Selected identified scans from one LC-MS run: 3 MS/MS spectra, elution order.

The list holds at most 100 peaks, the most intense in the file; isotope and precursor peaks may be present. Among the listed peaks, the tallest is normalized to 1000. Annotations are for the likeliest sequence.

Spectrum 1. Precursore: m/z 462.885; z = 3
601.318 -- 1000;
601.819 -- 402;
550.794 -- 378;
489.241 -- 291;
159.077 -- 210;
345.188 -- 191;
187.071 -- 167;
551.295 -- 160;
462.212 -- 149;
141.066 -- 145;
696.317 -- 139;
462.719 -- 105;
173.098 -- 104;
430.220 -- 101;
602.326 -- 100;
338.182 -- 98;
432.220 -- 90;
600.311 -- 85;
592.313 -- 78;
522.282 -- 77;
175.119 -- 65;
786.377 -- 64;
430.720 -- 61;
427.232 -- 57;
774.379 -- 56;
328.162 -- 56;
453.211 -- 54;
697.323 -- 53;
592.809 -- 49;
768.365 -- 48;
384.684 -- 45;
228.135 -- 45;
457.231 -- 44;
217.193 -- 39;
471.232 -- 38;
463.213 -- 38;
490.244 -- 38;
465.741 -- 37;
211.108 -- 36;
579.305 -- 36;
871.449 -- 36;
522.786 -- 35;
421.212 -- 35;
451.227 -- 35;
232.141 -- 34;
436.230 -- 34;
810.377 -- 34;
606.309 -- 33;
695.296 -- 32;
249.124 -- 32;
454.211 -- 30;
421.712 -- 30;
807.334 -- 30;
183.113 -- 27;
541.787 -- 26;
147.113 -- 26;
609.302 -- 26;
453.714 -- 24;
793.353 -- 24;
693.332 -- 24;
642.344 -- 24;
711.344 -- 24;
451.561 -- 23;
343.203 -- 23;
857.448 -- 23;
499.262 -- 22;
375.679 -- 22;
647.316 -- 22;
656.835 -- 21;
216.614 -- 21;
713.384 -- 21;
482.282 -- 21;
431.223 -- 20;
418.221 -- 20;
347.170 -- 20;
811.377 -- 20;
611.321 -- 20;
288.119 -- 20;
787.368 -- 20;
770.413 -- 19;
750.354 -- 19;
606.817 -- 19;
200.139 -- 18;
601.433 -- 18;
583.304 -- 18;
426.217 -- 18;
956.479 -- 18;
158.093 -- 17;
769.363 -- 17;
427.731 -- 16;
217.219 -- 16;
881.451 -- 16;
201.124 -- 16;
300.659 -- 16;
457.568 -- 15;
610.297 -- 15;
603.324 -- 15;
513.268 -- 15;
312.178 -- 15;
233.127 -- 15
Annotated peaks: {"175.119": "y1", "312.178": "y2", "482.282": "y4", "611.321": "y5", "774.379": "y6", "871.449": "y7", "436.230": "y7 2+", "158.093": "y1-NH3"}
Best hit: GNENTPYEAVHR
How sure: good, 90%
Modifications: none
Matched intensity: 4%
Cleavages seen: 6 of 11

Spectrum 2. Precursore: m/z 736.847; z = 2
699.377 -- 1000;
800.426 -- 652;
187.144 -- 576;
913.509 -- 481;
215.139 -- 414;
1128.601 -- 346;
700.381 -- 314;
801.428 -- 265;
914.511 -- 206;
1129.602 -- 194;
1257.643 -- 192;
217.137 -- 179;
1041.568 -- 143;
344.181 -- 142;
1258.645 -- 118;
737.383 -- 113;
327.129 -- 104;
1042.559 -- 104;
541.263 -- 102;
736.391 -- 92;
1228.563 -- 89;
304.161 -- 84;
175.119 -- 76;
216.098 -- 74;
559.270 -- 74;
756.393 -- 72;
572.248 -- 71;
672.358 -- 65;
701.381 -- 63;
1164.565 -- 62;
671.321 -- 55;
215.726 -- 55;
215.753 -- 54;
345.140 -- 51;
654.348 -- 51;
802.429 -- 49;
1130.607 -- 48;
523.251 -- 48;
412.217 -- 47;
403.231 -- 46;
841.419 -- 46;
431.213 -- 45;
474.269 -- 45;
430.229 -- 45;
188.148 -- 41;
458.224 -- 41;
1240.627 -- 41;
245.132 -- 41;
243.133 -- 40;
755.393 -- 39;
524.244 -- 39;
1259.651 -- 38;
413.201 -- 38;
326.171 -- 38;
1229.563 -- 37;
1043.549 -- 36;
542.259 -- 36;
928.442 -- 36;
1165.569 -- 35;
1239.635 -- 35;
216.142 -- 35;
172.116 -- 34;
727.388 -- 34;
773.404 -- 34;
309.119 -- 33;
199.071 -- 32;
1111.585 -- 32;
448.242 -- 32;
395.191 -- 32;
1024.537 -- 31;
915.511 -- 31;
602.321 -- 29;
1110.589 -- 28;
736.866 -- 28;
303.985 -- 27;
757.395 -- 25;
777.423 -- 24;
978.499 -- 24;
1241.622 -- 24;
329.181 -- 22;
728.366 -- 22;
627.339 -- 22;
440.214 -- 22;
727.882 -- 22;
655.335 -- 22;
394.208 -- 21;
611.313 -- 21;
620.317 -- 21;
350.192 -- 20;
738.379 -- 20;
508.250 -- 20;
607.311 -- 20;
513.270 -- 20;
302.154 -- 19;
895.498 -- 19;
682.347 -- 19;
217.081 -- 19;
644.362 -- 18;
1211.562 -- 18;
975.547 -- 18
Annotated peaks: {"175.119": "y1", "572.248": "y4", "671.321": "y5", "841.419": "y7", "928.442": "y8", "1228.563": "y11", "245.132": "b2", "302.154": "b3", "508.250": "y4-CH4SO", "777.423": "y7-CH4SO", "412.217": "y7-H2O 2+", "978.499": "y9-CH4SO", "1164.565": "y11-CH4SO", "217.137": "a2", "1165.569": "y11-CH4SO isotope", "1229.563": "y11 isotope"}
Best hit: MIGENSGLVSYM[Oxidation]R
How sure: good, 90%
Modifications: oxidation on M12
Matched intensity: 10%
Cleavages seen: 7 of 12
Looks chimeric with: TLESQLTPQAVER (2+), giving b2 215.139, y2 304.161, b3 344.181, y3 403.231, b4 431.213, y4 474.269, b5 559.270, y5 602.321, b6 672.358, y6 699.377, b7 773.404, y7 800.426, y8 913.509, y9 1041.568, y10 1128.601, y11 1257.643

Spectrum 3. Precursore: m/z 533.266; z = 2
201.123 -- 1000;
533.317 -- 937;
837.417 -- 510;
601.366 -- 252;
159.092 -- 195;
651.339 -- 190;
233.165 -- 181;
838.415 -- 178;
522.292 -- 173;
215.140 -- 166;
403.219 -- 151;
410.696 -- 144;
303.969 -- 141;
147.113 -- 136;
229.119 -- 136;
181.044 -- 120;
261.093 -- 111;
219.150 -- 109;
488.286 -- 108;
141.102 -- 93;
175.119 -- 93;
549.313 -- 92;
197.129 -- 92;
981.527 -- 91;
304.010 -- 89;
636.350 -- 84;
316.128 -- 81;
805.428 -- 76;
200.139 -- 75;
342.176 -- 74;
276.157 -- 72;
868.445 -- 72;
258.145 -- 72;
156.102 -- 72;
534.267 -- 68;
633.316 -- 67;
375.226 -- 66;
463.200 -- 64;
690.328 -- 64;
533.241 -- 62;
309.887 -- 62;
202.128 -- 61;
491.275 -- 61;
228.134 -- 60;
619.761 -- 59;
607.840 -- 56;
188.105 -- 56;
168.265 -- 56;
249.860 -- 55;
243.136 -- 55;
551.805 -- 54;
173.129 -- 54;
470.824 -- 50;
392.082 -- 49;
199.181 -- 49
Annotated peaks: {"147.113": "y1", "276.157": "y2", "375.226": "y3", "522.292": "y4", "651.339": "y5", "837.417": "y6", "229.119": "b2", "258.145": "y2-H2O", "410.696": "y6-NH3 2+", "201.123": "a2", "316.128": "internal WE", "463.200": "internal WEF", "159.092": "imm. W", "202.128": "a2 isotope", "838.415": "y6 isotope"}
Best hit: DIWEFVEK
How sure: firm, 99%
Modifications: none
Matched intensity: 42%
Cleavages seen: 6 of 7

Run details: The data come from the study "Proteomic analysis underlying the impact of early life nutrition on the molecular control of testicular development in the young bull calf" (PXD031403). Species: Bos taurus. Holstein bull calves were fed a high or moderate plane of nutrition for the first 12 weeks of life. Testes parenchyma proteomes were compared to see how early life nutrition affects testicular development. Peptides were generated by digestion with trypsin. MS/MS on Q Exactive, fragmentation by HCD.